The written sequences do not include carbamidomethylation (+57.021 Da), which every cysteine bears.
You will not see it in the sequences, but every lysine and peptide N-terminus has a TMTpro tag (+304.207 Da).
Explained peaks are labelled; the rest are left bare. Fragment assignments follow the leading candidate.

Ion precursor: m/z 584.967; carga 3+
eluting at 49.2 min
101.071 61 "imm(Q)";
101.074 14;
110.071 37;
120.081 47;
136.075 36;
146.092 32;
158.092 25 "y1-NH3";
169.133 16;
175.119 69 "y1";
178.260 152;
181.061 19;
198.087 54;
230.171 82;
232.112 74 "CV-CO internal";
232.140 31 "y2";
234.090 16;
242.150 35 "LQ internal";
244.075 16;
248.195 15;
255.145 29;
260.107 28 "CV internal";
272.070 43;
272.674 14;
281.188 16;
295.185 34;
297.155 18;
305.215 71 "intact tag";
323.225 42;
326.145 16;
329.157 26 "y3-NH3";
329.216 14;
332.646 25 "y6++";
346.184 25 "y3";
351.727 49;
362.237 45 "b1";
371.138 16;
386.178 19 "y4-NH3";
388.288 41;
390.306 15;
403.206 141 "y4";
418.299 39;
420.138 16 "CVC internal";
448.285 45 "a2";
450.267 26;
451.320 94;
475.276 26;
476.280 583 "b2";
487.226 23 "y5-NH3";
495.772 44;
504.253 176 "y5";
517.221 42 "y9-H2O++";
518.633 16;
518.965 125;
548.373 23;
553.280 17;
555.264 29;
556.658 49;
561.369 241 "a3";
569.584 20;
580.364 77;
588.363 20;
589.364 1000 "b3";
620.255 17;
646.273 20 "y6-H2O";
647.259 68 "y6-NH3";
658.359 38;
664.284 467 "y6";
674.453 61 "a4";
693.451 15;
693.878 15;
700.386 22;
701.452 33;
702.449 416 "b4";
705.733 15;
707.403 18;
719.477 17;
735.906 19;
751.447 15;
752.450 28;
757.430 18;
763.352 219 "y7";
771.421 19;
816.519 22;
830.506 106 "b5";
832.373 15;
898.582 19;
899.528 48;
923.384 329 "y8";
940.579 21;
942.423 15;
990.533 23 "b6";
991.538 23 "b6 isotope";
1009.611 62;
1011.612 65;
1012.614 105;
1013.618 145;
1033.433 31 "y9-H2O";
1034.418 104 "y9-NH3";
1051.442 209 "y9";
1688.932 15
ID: GNLLQCVCTGNGR
How sure: very high, 99%
Modifications: only the fixed ones
Chemical formula: C64[13C]7H122N22[15N]2O23S2
Cleavages seen: 12 of 12
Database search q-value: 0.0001
Measured neutral mass: 1751.879 Da

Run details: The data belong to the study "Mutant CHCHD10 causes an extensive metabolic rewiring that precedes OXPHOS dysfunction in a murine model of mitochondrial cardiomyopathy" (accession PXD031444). Taxon: Mus musculus. Recorded for this sample: material: heart. The digesting enzyme was trypsin. The instrument in this experiment was Orbitrap Fusion Lumos; ions were fragmented by HCD.